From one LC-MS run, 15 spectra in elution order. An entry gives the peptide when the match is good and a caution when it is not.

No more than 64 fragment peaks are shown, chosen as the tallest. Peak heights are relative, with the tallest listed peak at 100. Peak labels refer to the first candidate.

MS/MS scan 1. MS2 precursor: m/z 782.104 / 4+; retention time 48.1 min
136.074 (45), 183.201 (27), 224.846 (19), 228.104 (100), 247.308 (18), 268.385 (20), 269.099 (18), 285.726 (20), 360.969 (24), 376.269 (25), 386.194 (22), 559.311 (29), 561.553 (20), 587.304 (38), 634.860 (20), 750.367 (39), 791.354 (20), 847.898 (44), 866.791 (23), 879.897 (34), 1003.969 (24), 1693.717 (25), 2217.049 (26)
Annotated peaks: 376.269 is y1; 587.304 is b3; 750.367 is b4; 559.311 is a3; 136.074 is imm. Y
Assignment: [TMT6plex]-HGYYM[Oxidation]TPC[Carbamidomethyl]ILTNC[Carbamidomethyl]RDDM[Oxidation]TC[Carbamidomethyl]VK[TMT6plex]
How sure: low
Alternative assignments: -

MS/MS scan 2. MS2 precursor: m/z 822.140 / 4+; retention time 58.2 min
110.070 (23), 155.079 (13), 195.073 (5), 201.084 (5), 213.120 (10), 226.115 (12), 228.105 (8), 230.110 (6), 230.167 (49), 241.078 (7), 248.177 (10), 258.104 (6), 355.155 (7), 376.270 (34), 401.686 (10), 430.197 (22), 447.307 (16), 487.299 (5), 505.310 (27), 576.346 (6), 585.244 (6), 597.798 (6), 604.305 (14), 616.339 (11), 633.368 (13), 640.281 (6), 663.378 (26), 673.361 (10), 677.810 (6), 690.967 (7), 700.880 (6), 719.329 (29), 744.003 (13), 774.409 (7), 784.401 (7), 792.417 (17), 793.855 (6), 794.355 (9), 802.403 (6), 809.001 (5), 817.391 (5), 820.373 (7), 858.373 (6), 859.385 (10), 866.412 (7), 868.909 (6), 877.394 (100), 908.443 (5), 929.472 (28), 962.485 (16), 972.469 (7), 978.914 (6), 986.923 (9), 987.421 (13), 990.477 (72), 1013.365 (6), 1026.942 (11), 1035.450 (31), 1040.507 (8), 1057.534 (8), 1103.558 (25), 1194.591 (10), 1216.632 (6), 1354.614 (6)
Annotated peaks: 376.270 is y1; 447.307 is y2; 576.346 is y3; 663.378 is y4; 792.417 is y5; 929.472 is y6; 1057.534 is y7; 1194.591 is y8; 597.798 is y8++; 1354.614 is y9; 677.810 is y9++; 793.855 is y11++; 858.373 is y12++; 986.923 is y15++; 1035.450 is y16++; 604.305 is b4; 719.329 is b5; 820.373 is b6; 877.394 is b7; 990.477 is b8; 1103.558 is b9; 1216.632 is b10; 774.409 is y5-H2O; 1040.507 is y7-NH3; 1026.942 is y16-NH3++; 859.385 is b7-H2O; 972.469 is b8-H2O; 962.485 is a8; 155.079 is int PG; 201.084 is int AE; 226.115 is int PGA; 258.104 is int GAE; 355.155 is int PGAE; 585.244 is int PGAEET; 110.070 is imm. H; 230.167 is tag ion; 794.355 is y11++ isotope; 987.421 is y15++ isotope
Assignment: [TMT6plex]-DTSADTGLLLPGAEETMC[Carbamidomethyl]HQHESEAK[TMT6plex]
How sure: high
Alternative assignments: -
Calculated mass: 3284.5695 Da
Taxon: Mus musculus

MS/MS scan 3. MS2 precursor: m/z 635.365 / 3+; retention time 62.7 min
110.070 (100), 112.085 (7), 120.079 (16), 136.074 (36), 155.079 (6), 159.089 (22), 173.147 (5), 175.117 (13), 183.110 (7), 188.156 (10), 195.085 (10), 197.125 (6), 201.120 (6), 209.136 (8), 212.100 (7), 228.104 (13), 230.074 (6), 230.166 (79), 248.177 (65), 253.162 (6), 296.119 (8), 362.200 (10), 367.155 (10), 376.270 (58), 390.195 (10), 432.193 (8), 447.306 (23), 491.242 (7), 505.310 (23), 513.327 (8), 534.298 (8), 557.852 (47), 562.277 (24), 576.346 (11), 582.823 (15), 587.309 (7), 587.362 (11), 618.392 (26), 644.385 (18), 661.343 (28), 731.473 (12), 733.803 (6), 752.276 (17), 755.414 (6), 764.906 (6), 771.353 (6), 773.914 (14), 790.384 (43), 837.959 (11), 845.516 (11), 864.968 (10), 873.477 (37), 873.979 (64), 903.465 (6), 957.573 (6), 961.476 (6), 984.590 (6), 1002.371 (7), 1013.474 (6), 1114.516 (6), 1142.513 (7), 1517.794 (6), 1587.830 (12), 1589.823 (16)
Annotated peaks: 376.270 is y1; 505.310 is y2; 253.162 is y2++; 618.392 is y3; 731.473 is y4; 845.516 is y5; 557.852 is y7++; 390.195 is b1; 491.242 is b2; 562.277 is b3; 661.343 is b4; 790.384 is b5; 903.465 is b6; 587.309 is b8++; 764.906 is b11++; 984.590 is y6-NH3; 362.200 is a1; 112.085 is imm. R-NH3; 230.166 is tag ion
Assignment: [TMT6plex]-C[Carbamidomethyl]TAVEIRNIIEK[TMT6plex]
How sure: high
Alternative assignments: -
Calculated mass: 1903.0967 Da
Taxon: Mus musculus

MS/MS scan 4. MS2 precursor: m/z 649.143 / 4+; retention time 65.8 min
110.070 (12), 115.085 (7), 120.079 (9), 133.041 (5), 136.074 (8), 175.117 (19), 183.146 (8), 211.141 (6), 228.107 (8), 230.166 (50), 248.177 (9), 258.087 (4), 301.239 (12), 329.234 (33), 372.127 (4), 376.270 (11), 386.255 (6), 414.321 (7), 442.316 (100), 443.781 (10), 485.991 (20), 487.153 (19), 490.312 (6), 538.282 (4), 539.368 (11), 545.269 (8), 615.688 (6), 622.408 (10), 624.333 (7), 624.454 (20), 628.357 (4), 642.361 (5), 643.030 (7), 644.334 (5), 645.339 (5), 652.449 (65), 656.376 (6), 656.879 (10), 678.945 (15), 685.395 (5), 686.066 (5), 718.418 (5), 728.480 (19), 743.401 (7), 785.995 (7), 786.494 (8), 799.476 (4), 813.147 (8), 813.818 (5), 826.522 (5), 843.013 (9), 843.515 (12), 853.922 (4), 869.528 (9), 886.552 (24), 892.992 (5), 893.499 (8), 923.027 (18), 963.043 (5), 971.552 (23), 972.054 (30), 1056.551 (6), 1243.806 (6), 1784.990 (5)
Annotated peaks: 175.117 is y1; 886.552 is y6; 443.781 is y6++; 1243.806 is y7; 622.408 is y7++; 678.945 is y8++; 728.480 is y9++; 485.991 is y9+++; 785.995 is y10++; 843.013 is y11++; 923.027 is y12++; 615.688 is y12+++; 971.552 is y13++; 329.234 is b1; 442.316 is b2; 539.368 is b3; 652.449 is b4; 386.255 is y5-H2O++; 869.528 is y6-NH3; 963.043 is y13-NH3++; 301.239 is a1; 414.321 is a2; 624.454 is a4; 183.146 is int IP-CO; 211.141 is int IP; 258.087 is int PC[Carbamidomethyl]; 372.127 is int PC[Carbamidomethyl]N; 487.153 is int PC[Carbamidomethyl]ND; 133.041 is imm. C(cam); 230.166 is tag ion; 786.494 is y10++ isotope; 843.515 is y11++ isotope; 972.054 is y13++ isotope
Assignment: [TMT6plex]-VIPLPC[Carbamidomethyl]NDVIK[TMT6plex]PGTVK[TMT6plex]R
How sure: high
Alternative assignments: -
Calculated mass: 2592.5758 Da
Taxon: Mus musculus

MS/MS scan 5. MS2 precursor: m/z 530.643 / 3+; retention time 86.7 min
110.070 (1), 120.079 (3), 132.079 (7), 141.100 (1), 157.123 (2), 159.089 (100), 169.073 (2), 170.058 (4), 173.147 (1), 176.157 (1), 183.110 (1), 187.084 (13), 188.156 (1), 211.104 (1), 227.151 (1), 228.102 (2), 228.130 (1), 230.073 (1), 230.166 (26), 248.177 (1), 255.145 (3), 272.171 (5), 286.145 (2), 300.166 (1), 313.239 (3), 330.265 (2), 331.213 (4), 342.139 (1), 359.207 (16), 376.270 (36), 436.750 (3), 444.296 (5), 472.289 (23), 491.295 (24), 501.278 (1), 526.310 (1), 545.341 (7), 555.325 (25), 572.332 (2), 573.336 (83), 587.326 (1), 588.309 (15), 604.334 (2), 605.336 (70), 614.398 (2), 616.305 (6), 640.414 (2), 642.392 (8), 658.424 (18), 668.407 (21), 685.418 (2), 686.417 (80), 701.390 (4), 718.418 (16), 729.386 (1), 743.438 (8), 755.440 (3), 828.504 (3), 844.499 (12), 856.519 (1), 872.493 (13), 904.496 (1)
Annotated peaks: 376.270 is y1; 491.295 is y2; 605.336 is y3; 718.418 is y4; 904.496 is y5; 359.207 is b1; 472.289 is b2; 573.336 is b3; 686.417 is b4; 872.493 is b5; 587.326 is y3-H2O; 588.309 is y3-NH3; 701.390 is y4-NH3; 555.325 is b3-H2O; 668.407 is b4-H2O; 331.213 is a1; 444.296 is a2; 545.341 is a3; 658.424 is a4; 844.499 is a5; 228.130 is int IN; 230.073 is int ND; 272.171 is int LW-CO; 300.166 is int LW; 159.089 is imm. W; 230.166 is tag ion
Assignment: [TMT6plex]-ELTLWINDK[TMT6plex]
How sure: high
Alternative assignments: -
Calculated mass: 1588.9230 Da
Taxon: Mus musculus

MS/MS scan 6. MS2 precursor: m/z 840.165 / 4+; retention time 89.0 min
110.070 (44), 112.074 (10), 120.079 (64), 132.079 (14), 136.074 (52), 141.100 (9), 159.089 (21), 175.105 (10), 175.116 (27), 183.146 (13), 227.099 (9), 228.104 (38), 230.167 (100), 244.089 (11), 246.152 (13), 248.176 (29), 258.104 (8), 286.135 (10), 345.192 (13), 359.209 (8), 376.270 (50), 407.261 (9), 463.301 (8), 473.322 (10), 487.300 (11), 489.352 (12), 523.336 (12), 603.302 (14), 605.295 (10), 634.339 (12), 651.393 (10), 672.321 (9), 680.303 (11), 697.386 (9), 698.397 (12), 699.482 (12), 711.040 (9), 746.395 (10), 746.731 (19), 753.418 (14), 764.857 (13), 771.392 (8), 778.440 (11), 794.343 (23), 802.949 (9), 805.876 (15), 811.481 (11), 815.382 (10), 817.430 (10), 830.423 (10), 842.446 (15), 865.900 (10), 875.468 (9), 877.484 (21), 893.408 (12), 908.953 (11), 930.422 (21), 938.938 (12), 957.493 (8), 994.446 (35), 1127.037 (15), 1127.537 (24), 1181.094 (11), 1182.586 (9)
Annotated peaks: 376.270 is y1; 523.336 is y2; 651.393 is y3; 877.484 is y5; 1127.037 is y16++; 680.303 is b4; 794.343 is b5; 893.408 is b6; 120.079 is imm. F; 136.074 is imm. Y; 230.167 is tag ion; 1127.537 is y16++ isotope
Assignment: [TMT6plex]-SSEM[Oxidation]NVLVPQDDDYREFPIPEQFK[TMT6plex]
How sure: fairly high
Alternative assignments: -
Calculated mass: 3356.6641 Da
Taxon: Mus musculus

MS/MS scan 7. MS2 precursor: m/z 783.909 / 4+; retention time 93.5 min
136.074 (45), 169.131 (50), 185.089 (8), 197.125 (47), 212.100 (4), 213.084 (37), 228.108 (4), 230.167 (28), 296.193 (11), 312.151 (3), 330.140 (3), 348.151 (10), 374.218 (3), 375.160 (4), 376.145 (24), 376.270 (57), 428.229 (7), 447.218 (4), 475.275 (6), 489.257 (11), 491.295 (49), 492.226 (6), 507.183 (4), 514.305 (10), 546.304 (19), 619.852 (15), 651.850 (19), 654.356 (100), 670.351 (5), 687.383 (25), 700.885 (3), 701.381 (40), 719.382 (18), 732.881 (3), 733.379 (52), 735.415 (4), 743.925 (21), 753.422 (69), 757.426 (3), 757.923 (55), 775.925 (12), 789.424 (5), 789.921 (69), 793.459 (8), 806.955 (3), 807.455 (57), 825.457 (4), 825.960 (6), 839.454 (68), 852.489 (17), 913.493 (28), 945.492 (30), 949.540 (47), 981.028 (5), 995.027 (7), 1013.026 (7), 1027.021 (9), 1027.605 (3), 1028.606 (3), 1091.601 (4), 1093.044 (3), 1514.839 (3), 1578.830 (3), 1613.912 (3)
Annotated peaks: 376.270 is y1; 491.295 is y2; 654.356 is y3; 753.422 is y4; 852.489 is y5; 949.540 is y6; 475.275 is y6++; 492.226 is b2; 1091.601 is b5; 546.304 is b5++; 651.850 is b7++; 733.379 is b8++; 1578.830 is b9; 789.921 is b9++; 839.454 is b10++; 945.492 is b12++; 1027.021 is b13++; 735.415 is y4-H2O; 428.229 is b2-CH4SO; 670.351 is b4-CH4SO; 1027.605 is b5-CH4SO; 1514.839 is b9-CH4SO; 1613.912 is b10-CH4SO; 169.131 is int VP-CO; 185.089 is int PD-CO; 197.125 is int VP; 212.100 is int PN; 213.084 is int PD; 296.193 is int PVV; 312.151 is int VPD; 375.160 is int PNY; 376.145 is int PDY; 507.183 is int PDYM; 136.074 is imm. Y; 230.167 is tag ion; 1028.606 is b5-CH4SO isotope
Assignment: [TMT6plex]-M[Oxidation]DLEK[TMT6plex]PNYIVPDYMPVVYDK[TMT6plex]
How sure: high
Alternative assignments: -
Calculated mass: 3131.6532 Da
Taxon: Mus musculus

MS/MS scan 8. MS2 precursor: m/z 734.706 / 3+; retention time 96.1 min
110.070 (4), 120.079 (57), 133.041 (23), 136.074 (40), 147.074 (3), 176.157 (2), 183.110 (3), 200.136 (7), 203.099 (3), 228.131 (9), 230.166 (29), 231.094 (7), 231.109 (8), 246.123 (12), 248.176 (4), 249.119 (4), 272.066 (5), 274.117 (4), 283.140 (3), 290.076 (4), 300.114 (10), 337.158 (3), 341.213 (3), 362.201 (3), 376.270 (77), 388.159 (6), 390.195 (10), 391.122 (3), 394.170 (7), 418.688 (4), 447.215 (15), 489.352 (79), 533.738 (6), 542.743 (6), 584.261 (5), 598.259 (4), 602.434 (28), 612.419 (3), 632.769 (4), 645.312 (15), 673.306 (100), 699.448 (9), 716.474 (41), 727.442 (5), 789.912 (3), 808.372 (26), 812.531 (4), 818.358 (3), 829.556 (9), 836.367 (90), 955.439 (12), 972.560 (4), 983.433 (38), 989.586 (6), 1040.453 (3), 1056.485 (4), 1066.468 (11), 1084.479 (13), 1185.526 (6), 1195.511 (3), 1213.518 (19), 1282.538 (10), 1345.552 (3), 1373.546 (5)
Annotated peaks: 376.270 is y1; 489.352 is y2; 602.434 is y3; 716.474 is y4; 829.556 is y5; 989.586 is y6; 390.195 is b1; 447.215 is b2; 673.306 is b4; 836.367 is b5; 983.433 is b6; 1084.479 is b7; 1213.518 is b8; 1373.546 is b9; 699.448 is y4-NH3; 812.531 is y5-NH3; 972.560 is y6-NH3; 818.358 is b5-H2O; 1066.468 is b7-H2O; 1195.511 is b8-H2O; 362.201 is a1; 645.312 is a4; 808.372 is a5; 955.439 is a6; 1056.485 is a7; 1185.526 is a8; 1345.552 is a9; 200.136 is int LN-CO; 203.099 is int TE-CO; 228.131 is int LN; 231.094 is int TE; 231.109 is int FT-H2O; 246.123 is int C[Carbamidomethyl]L-CO; 249.119 is int FT; 272.066 is int EC[Carbamidomethyl]-H2O; 274.117 is int C[Carbamidomethyl]L; 290.076 is int EC[Carbamidomethyl]; 341.213 is int LNL; 388.159 is int C[Carbamidomethyl]LN; 391.122 is int TEC[Carbamidomethyl]; 120.079 is imm. F; 133.041 is imm. C(cam); 136.074 is imm. Y; 230.166 is tag ion
Assignment: [TMT6plex]-C[Carbamidomethyl]GPEYFTEC[Carbamidomethyl]LNLIK[TMT6plex]
How sure: high
Alternative assignments: -
Calculated mass: 2201.1266 Da
Taxon: Mus musculus

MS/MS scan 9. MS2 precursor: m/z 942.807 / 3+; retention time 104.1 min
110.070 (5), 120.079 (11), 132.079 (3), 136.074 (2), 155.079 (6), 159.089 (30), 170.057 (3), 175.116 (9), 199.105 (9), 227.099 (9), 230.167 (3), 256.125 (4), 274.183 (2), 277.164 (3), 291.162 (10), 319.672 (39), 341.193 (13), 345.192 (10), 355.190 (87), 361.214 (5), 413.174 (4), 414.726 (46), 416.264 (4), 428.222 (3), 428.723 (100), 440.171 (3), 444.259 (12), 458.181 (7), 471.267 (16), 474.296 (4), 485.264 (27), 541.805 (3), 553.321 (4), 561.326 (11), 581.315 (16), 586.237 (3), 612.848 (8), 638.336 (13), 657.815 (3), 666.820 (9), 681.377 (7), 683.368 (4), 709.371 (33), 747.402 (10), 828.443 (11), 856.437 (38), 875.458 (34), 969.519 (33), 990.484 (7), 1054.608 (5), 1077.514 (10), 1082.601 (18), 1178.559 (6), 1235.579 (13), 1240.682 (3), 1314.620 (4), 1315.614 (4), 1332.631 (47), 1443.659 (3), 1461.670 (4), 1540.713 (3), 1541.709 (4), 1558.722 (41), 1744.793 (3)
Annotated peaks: 175.116 is y1; 274.183 is y2; 361.214 is y3; 474.296 is y4; 561.326 is y5; 747.402 is y6; 875.458 is y7; 990.484 is y8; 1077.514 is y9; 1178.559 is y10; 1235.579 is y11; 1332.631 is y12; 666.820 is y12++; 1461.670 is y13; 1558.722 is y14; 1744.793 is y15; 345.192 is b1; 444.259 is b2; 581.315 is b3; 291.162 is b3++; 638.336 is b4; 319.672 is b4++; 709.371 is b5; 355.190 is b5++; 856.437 is b6; 428.723 is b6++; 969.519 is b7; 485.264 is b7++; 1082.601 is b8; 541.805 is b8++; 683.368 is b10++; 1314.620 is y12-H2O; 1315.614 is y12-NH3; 657.815 is y12-H2O++; 1443.659 is y13-H2O; 1540.713 is y14-H2O; 1541.709 is y14-NH3; 416.264 is a2; 553.321 is a3; 681.377 is a5; 828.443 is a6; 1054.608 is a8; 155.079 is int PG; 199.105 is int PE-CO; 227.099 is int PE; 256.125 is int PGT; 413.174 is int WPE; 458.181 is int PGTSD; 586.237 is int PGTSDQ; 110.070 is imm. H; 120.079 is imm. F; 159.089 is imm. W; 230.167 is tag ion
Assignment: [TMT6plex]-DVHGAFLLWPEPGTSDQWSLSVR
How sure: high
Alternative assignments: -
Calculated mass: 2825.4340 Da
Taxon: Mus musculus

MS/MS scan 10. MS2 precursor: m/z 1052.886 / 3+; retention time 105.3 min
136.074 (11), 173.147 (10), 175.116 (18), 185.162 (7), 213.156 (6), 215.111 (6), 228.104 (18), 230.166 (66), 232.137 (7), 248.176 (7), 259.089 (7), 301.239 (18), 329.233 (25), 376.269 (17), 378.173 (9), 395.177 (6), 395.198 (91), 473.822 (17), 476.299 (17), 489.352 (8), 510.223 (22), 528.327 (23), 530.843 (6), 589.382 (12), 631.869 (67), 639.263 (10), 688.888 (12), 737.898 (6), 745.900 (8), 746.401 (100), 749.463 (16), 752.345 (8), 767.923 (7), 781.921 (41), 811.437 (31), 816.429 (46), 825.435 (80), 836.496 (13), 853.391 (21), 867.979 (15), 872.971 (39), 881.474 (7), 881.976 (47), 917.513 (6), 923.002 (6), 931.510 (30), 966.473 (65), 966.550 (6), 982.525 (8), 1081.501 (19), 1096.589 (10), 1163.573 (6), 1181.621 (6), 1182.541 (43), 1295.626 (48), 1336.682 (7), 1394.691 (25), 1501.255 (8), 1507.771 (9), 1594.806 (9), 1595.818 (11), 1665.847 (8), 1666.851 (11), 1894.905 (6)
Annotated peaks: 175.116 is y1; 232.137 is y2; 395.198 is y3; 510.223 is y4; 639.263 is y5; 752.345 is y6; 853.391 is y7; 966.473 is y8; 1081.501 is y9; 1182.541 is y10; 1295.626 is y11; 1394.691 is y12; 1507.771 is y13; 1594.806 is y14; 1665.847 is y15; 1894.905 is y17; 329.233 is b1; 476.299 is b2; 589.382 is b3; 473.822 is b4++; 530.843 is b6++; 631.869 is b8++; 688.888 is b9++; 746.401 is b10++; 781.921 is b11++; 825.435 is b12++; 881.976 is b13++; 931.510 is b14++; 215.111 is y2-NH3; 378.173 is y3-NH3; 816.429 is b12-H2O++; 872.971 is b13-H2O++; 923.002 is b14-NH3++; 301.239 is a1; 185.162 is int LV-CO; 213.156 is int LV; 136.074 is imm. Y; 230.166 is tag ion; 1595.818 is y14 isotope; 1666.851 is y15 isotope
Assignment: [TMT6plex]-VFLK[TMT6plex]GGSDNDASLVITDLTLEDYGR
How sure: high
Alternative assignments: -
Calculated mass: 3155.6756 Da
Taxon: Mus musculus

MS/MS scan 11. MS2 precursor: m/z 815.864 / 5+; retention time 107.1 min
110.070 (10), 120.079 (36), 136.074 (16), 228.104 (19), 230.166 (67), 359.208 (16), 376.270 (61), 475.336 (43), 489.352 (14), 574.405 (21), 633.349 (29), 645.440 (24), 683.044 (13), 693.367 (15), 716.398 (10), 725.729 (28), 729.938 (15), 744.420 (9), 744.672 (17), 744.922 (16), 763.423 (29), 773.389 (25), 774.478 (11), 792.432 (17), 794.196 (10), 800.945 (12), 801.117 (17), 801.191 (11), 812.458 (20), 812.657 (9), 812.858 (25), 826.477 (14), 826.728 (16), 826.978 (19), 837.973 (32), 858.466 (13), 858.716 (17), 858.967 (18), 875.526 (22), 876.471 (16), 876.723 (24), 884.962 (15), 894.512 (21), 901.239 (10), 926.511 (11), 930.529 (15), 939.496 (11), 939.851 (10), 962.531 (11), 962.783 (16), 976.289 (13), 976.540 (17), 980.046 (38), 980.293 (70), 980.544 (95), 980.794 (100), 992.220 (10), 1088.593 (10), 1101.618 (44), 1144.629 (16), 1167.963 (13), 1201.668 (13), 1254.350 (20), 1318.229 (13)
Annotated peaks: 376.270 is y1; 475.336 is y2; 574.405 is y3; 645.440 is y4; 774.478 is y5; 875.526 is y6; 1101.618 is y8; 729.938 is y9++; 837.973 is y11++; 894.512 is y12++; 359.208 is b1; 773.389 is b4; 683.044 is b11+++; 725.729 is b12+++; 1144.629 is b13++; 763.423 is b13+++; 801.117 is b14+++; 992.220 is b17+++; 1167.963 is b22+++; 812.458 is precursor-NH3^5; 230.166 is tag ion; 812.657 is precursor-NH3^5 isotope; 812.858 is precursor-NH3^5 2nd isotope
Assignment: [TMT6plex]-EWLDK[TMT6plex]IEK[TMT6plex]EGMQLISEK[TMT6plex]PETEAVVK[TMT6plex]
How sure: high
Alternative assignments: -
Calculated mass: 4074.3301 Da
Taxon: Mus musculus

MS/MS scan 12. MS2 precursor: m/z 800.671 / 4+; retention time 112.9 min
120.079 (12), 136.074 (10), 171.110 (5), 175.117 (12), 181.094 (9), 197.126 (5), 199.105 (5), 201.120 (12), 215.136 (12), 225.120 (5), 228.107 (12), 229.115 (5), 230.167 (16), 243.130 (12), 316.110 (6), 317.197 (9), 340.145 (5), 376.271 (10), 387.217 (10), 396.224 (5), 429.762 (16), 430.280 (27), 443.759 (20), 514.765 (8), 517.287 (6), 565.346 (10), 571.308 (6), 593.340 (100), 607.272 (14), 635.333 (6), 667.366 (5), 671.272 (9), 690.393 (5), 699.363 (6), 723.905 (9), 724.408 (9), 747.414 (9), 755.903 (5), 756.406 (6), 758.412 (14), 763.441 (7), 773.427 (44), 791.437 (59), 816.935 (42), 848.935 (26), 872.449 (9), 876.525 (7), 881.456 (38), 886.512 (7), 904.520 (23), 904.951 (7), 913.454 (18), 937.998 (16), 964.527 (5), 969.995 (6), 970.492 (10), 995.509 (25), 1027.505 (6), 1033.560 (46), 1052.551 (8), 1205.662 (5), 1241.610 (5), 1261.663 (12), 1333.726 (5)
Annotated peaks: 175.117 is y1; 671.272 is y5; 514.765 is y6++; 571.308 is y7++; 635.333 is y8++; 699.363 is y9++; 755.903 is y10++; 848.935 is y12++; 913.454 is y13++; 969.995 is y14++; 1027.505 is y15++; 317.197 is b1; 430.280 is b2; 593.340 is b3; 690.393 is b4; 791.437 is b5; 904.520 is b6; 1033.560 is b7; 1261.663 is b9; 607.272 is y5-CH4SO; 964.527 is y6-CH4SO; 1205.662 is y8-CH4SO; 1333.726 is y9-CH4SO; 667.366 is y9-CH4SO++; 723.905 is y10-CH4SO++; 816.935 is y12-CH4SO++; 881.456 is y13-CH4SO++; 937.998 is y14-CH4SO++; 995.509 is y15-CH4SO++; 773.427 is b5-H2O; 886.512 is b6-H2O; 565.346 is a3; 763.441 is a5; 876.525 is a6; 171.110 is int PT-CO; 181.094 is int PT-H2O; 197.126 is int TL-H2O; 199.105 is int PT; 201.120 is int ID-CO; 215.136 is int TL; 225.120 is int LE-H2O; 229.115 is int ID; 243.130 is int LE; 316.110 is int EGE; 136.074 is imm. Y; 230.167 is tag ion; 724.408 is y10-CH4SO++ isotope; 756.406 is y10++ isotope; 970.492 is y14++ isotope
Assignment: [TMT6plex]-SIYPTLEIDIEGELQQLK[TMT6plex]GYM[Oxidation]ER
How sure: high
Alternative assignments: -
Calculated mass: 3198.6888 Da
Taxon: Mus musculus

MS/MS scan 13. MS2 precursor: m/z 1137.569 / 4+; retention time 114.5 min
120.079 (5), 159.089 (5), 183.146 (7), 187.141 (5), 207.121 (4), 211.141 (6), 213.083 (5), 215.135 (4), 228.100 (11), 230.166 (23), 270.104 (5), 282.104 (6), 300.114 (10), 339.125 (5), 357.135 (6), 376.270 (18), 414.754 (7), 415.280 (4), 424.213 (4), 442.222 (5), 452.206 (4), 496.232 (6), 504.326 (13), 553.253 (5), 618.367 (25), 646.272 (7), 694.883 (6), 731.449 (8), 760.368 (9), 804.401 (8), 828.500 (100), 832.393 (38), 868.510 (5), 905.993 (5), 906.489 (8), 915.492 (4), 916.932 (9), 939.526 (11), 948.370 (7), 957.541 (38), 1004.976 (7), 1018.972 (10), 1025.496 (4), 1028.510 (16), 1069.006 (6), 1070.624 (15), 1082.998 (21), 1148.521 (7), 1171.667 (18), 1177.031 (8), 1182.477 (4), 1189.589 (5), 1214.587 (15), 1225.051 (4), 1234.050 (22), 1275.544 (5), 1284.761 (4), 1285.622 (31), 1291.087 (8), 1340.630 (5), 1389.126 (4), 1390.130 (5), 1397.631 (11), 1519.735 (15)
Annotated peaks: 376.270 is y1; 504.326 is y2; 618.367 is y3; 731.449 is y4; 828.500 is y5; 414.754 is y5++; 957.541 is y6; 1070.624 is y7; 1171.667 is y8; 1284.761 is y9; 832.393 is b5; 1028.510 is b7; 1214.587 is b8; 1285.622 is b9; 1519.735 is b11; 760.368 is b11++; 916.932 is b14++; 1018.972 is b16++; 1082.998 is b17++; 1148.521 is b18++; 1177.031 is b19++; 1234.050 is b20++; 1397.631 is b23++; 939.526 is y6-H2O; 1225.051 is b20-H2O++; 1389.126 is b23-NH3++; 804.401 is a5; 183.146 is int PL-CO; 187.141 is int LT-CO; 211.141 is int PL; 213.083 is int PD; 215.135 is int LT; 270.104 is int GPD; 282.104 is int PDS-H2O; 300.114 is int PDS; 357.135 is int GPDS; 415.280 is int GK[TMT6plex]; 442.222 is int NIVD; 646.272 is int PTDGFQ; 120.079 is imm. F; 159.089 is imm. W; 230.166 is tag ion
Assignment: [Acetyl]-MEDGK[TMT6plex]PVWAPHPTDGFQMGNIVDIGPDSLTIEPLNQK[TMT6plex]
How sure: high
Alternative assignments: -
Calculated mass: 4546.2918 Da
Taxon: Mus musculus

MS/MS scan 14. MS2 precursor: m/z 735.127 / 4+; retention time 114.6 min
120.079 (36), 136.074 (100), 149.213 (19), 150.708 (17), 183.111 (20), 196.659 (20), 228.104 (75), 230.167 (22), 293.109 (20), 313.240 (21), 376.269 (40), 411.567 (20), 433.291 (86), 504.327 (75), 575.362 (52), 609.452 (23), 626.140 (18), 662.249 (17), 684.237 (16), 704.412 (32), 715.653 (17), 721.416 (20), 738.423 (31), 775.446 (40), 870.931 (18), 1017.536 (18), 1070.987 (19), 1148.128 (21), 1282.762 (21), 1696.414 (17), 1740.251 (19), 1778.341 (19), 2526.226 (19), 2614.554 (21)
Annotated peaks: 376.269 is y1; 433.291 is y2; 504.327 is y3; 575.362 is y4; 738.423 is y5; 704.412 is b4; 775.446 is b5; 293.109 is int YE; 120.079 is imm. F; 136.074 is imm. Y; 230.167 is tag ion
Assignment: [TMT6plex]-LM[Oxidation]TIAYESGVNLFDTAEVYAAGK[TMT6plex]
How sure: fairly high
Alternative assignments: -
Calculated mass: 2936.5247 Da
Taxon: Mus musculus

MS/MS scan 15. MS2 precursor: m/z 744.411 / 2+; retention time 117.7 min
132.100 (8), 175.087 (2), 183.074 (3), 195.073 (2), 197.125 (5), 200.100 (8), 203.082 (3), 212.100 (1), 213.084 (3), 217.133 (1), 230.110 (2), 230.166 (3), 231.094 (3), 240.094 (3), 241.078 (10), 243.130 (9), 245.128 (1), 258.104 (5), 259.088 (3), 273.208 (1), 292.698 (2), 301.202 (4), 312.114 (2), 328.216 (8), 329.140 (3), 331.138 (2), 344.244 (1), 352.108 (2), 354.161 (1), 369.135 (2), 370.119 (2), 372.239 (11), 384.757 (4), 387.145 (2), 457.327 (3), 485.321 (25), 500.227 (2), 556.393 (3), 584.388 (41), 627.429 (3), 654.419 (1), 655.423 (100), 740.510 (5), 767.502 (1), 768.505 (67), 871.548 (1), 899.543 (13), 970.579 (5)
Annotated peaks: 132.100 is y1; 301.202 is b1; 372.239 is b2; 485.321 is b3; 584.388 is b4; 655.423 is b5; 768.505 is b6; 899.543 is b7; 970.579 is b8; 243.130 is y2-H2O; 500.227 is y4-H2O; 273.208 is a1; 344.244 is a2; 457.327 is a3; 556.393 is a4; 627.429 is a5; 740.510 is a6; 871.548 is a7; 175.087 is int MA-CO; 200.100 is int AQ; 203.082 is int MA; 217.133 is int LM-CO; 230.110 is int QE-CO; 231.094 is int EE-CO; 240.094 is int QE-H2O; 241.078 is int EE-H2O; 245.128 is int LM; 258.104 is int QE; 259.088 is int EE; 329.140 is int AQE; 331.138 is int MAQ; 369.135 is int QEE-H2O; 387.145 is int QEE; 230.166 is tag ion
Assignment: [TMT6plex]-AALVALMAQEEL
How sure: high
Alternative assignments: -
Calculated mass: 1486.8268 Da
Taxon: Mus musculus

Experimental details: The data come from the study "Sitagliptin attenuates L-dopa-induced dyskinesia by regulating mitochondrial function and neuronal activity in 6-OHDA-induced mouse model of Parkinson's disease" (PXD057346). The material is from Mus musculus. Sample details: run type: fraction series; material: striatum; mixed conditions: vehicle + L-dopa and sitagliptin + L-dopa; fraction: fraction 09. Protein cleavage by trypsin. The spectra come from Orbitrap Exploris 240, and fragmentation was by HCD.